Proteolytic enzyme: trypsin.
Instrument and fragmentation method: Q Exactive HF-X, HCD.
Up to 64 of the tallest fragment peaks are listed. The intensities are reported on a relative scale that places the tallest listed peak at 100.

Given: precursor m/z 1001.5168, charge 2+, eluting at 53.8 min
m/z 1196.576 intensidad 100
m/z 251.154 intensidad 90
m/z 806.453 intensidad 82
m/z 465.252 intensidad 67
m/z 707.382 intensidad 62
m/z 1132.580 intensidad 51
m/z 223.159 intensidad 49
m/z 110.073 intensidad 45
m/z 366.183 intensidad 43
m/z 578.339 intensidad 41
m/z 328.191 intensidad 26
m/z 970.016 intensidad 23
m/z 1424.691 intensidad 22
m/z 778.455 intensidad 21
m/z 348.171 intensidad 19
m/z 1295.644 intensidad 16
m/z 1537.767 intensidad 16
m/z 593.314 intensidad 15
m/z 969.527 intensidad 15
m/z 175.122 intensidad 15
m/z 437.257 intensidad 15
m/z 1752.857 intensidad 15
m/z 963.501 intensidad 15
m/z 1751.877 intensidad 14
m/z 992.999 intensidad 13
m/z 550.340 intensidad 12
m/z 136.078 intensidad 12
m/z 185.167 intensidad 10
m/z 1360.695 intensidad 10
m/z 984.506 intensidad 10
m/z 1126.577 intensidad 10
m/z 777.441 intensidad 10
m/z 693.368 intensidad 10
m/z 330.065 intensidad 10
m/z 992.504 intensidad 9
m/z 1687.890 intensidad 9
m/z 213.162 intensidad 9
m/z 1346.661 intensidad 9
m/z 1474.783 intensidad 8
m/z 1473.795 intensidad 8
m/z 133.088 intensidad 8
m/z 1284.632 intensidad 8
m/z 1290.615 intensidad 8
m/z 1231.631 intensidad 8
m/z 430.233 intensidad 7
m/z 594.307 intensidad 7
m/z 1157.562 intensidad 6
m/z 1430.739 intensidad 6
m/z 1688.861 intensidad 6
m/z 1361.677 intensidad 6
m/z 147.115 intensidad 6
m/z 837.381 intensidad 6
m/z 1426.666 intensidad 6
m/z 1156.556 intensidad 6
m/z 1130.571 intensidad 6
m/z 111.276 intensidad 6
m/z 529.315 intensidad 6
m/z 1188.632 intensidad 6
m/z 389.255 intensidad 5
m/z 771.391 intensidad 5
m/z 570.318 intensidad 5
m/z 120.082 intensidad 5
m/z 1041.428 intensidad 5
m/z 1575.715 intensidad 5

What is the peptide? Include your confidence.
HLDVIEVPYVEDATM(ox)VR, probability 0.99

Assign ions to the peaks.
ion	m/z
immonium H	110.073
immonium Y	136.078
y1	175.122
int VI-CO	185.167
int VI	213.162
a2	223.159
b2	251.154
int LDV	328.191
b3-H2O	348.171
b3	366.183
a4	437.257
b4	465.252
y5-CH4SO	529.315
a5	550.340
b5	578.339
y5	593.314
b6	707.382
a7	778.455
b7	806.453
y7	837.381
parent-H2O++	992.504
parent-NH3++	992.999
y10-CH4SO	1132.580
y10	1196.576
y11	1295.644
y12-CH4SO	1360.695
y12	1424.691
y13	1537.767
y15	1751.877

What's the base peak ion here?
The peak at m/z 1196.576 comes from y10, that is, the last 10 residues (PYVEDATMVR), charge 1+.

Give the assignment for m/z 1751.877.
That peak, m/z 1751.877, is y15: the last 15 residues (DVIEVPYVEDATMVR), charge 1+.

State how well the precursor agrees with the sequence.
theoretical_mz=1001.5011; error=+15.6 ppm.